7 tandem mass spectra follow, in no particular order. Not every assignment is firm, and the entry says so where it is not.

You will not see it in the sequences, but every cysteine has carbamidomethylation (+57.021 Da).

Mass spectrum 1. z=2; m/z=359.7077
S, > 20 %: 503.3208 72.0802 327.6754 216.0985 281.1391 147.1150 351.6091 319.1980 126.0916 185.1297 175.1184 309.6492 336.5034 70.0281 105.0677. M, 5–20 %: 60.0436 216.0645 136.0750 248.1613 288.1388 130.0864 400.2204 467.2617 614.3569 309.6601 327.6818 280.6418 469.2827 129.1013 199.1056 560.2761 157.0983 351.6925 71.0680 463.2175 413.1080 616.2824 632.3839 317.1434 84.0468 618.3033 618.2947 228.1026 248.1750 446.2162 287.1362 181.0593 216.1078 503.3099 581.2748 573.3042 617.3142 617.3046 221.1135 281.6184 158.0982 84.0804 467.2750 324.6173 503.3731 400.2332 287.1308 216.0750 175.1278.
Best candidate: SQAIATK (0.95)
PTMs: none; Precursor neutral mass: 717.401 Da
Matched peaks:
a1	60.0436
imm(K-NH3)	84.0804
y1-H2O	129.1013
y1-NH3	130.0864
y1	147.1150
b2	216.0985
y2	248.1613
b3	287.1362
y3	319.1980
b4	400.2204
y5	503.3208
y6-NH3	614.3569

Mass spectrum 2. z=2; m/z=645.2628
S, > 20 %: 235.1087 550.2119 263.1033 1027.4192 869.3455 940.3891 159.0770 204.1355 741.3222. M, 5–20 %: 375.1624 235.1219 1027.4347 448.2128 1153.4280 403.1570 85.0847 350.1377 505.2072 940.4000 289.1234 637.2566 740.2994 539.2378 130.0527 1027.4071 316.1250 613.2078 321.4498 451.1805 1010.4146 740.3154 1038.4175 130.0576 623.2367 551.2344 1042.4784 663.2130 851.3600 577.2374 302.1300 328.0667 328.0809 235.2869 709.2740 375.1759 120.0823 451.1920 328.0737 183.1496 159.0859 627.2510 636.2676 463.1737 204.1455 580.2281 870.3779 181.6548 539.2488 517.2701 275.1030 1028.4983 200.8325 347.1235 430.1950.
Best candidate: DFSAEYEEDGK (0.99)
PTMs: none; Precursor neutral mass: 1288.511 Da
Matched peaks:
imm(F)	120.0823
int. SA	159.0770
y2	204.1355
a2	235.1087
b2	263.1033
y5^2	289.1234
y3-NH3	302.1300
b3	350.1377
b4-H2O	403.1570
y4-H2O	430.1950
int. SAEY	451.1805
y9-H2O^2	505.2072
b5	550.2119
y5	577.2374
prec-H2O^2	636.2676
y6	740.3154
y7	869.3455
y8	940.3891
y9-NH3	1010.4146
y9	1027.4192

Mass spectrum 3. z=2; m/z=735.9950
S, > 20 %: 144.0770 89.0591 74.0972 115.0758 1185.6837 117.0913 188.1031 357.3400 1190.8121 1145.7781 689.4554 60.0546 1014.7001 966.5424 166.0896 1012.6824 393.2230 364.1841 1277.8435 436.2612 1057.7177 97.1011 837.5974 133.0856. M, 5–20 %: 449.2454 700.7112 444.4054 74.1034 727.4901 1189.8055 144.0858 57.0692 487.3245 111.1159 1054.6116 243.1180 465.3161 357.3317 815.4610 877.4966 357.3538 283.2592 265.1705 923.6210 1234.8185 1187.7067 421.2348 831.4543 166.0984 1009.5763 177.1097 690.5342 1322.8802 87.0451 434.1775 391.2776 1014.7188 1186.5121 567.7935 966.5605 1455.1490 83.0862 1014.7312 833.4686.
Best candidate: no reliable match
Precursor neutral mass: 1469.975 Da

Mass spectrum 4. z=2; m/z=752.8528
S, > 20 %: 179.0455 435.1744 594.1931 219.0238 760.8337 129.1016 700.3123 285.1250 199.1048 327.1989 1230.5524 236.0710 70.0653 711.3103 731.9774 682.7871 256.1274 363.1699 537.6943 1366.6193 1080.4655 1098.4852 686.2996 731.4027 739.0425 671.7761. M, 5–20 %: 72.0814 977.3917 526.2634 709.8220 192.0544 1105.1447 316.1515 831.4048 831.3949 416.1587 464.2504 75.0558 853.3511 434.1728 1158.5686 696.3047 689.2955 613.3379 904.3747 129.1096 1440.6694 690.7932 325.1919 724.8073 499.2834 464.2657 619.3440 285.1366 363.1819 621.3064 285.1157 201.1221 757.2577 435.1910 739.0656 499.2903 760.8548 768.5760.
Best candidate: no reliable match
Precursor neutral mass: 1503.691 Da

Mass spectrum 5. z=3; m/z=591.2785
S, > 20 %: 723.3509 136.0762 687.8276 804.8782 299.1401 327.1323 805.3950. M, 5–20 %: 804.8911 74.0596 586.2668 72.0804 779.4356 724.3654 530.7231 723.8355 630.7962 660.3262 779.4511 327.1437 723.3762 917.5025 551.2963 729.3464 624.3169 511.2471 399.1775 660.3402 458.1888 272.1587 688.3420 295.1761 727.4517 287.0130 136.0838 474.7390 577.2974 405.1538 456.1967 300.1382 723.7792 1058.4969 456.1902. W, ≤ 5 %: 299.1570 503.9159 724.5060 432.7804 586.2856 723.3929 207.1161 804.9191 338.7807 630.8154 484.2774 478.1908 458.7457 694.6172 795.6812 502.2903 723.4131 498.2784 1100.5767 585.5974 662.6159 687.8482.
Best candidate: YYAGGCSPHYILNTR (0.90)
PTMs: only the fixed ones; Precursor neutral mass: 1770.814 Da
Matched peaks:
imm(T)	74.0596
imm(Y)	136.0762
a2	299.1401
b2	327.1323
y7^2	458.7457
prec-NH3^3	585.5974
y12^2	687.8276
y13^2	723.3509
y6	779.4356
y14^2	804.8782
y9	1100.5767

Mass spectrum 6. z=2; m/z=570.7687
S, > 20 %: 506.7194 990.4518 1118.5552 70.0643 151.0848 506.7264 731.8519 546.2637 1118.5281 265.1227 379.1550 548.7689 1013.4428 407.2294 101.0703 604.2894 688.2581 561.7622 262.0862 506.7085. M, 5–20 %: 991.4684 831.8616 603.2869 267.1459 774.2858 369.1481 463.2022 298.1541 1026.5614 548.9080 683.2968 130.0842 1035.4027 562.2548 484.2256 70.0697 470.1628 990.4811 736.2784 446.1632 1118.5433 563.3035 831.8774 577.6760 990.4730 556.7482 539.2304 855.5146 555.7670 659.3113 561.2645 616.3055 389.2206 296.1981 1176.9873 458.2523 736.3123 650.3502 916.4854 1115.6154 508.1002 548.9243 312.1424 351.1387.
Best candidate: unknown
Precursor neutral mass: 1139.523 Da

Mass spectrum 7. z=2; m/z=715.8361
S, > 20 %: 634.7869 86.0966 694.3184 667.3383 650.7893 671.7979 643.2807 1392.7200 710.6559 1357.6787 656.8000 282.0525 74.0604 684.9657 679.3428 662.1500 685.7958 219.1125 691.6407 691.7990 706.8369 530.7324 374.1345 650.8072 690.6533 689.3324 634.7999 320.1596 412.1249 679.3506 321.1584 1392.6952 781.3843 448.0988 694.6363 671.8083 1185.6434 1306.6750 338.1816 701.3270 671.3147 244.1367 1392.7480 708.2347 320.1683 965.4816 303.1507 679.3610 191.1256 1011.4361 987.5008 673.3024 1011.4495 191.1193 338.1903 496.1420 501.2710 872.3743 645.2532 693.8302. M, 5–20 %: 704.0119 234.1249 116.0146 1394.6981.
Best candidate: unassigned
Precursor neutral mass: 1429.658 Da

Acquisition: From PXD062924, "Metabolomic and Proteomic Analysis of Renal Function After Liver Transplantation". Organism: Homo sapiens. Digestion enzyme: trypsin. Fragmentation used: CID.